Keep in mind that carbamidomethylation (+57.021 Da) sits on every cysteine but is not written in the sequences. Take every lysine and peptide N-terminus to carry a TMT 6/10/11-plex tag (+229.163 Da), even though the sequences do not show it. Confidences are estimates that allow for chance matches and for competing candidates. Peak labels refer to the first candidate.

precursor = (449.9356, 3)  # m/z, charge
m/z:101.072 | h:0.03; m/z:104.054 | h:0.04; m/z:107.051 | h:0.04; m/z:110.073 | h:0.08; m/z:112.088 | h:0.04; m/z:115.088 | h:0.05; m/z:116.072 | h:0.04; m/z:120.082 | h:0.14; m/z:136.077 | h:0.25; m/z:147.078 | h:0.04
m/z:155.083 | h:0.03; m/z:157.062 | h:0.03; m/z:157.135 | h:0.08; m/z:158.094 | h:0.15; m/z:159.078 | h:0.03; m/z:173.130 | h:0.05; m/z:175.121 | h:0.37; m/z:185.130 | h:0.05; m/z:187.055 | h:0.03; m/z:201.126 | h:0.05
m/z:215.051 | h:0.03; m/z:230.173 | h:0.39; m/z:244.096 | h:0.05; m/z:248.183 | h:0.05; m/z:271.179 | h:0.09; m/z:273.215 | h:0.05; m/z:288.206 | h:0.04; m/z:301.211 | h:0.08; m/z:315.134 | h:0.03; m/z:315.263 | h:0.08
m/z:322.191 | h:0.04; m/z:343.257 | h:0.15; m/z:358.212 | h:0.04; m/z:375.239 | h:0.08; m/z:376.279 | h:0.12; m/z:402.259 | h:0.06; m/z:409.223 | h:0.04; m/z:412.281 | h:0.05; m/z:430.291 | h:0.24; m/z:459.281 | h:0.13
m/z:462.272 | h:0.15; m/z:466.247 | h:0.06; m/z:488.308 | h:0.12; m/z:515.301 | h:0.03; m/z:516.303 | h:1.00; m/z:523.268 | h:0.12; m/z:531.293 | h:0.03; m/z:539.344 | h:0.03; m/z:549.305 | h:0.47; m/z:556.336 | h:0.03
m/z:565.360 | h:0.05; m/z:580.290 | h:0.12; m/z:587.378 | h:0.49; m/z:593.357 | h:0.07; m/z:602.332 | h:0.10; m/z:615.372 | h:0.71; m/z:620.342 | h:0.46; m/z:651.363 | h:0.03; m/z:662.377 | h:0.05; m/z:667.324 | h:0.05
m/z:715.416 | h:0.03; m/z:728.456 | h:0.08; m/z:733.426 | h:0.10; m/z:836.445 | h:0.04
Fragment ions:
| m/z | ion |
|---|---|
| 112.088 | imm(R-NH3) |
| 157.135 | LA-CO internal |
| 158.094 | y1-NH3 |
| 159.078 | TG internal |
| 173.130 | SL-CO internal |
| 175.121 | y1 |
| 185.130 | LA internal |
| 201.126 | SL internal |
| 230.173 | intact tag |
| 271.179 | y2-NH3 |
| 273.215 | a1 |
| 288.206 | y2 |
| 301.211 | b1 |
| 358.212 | y3-NH3 |
| 375.239 | y3 |
| 402.259 | b2 |
| 459.281 | b3 |
| 462.272 | y4 |
| 488.308 | a4 |
| 516.303 | b4 |
| 531.293 | y5-H2O |
| 549.305 | y5 |
| 587.378 | a5 |
| 602.332 | y6-H2O |
| 615.372 | b5 |
| 620.342 | y6 |
| 715.416 | y7-H2O |
| 728.456 | b6 |
| 733.426 | y7 |
Top candidate: ATGGVLASSSLR, probability 99%
Molecular formula: C54[13C]4H103N16[15N]O19
Calculated monoisotopic mass: 1346.7721 Da
Error: +9.6 ppm
Share of listed intensity explained: 70%
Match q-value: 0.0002
Protein match: Keratin, type II cuticular Hb4 (Krt84, Q99M73)
Residues: 530-541
Order not shown by the fragments: none
Probably co-isolated: ISYSSGGGSFR (3+), giving y2 322.191, y3 409.223, b2 430.291, y4 466.247, y5 523.268, y6 580.290, b3 593.357, y7 667.324

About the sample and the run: The sample: organism: Mus musculus; material: skin; treatment: vehicle (propylene glycol, ethanol, water); time: 1 week; fraction: 4. The digesting enzyme was trypsin. The mass spectrometer used was Q Exactive, with HCD as the fragmentation method.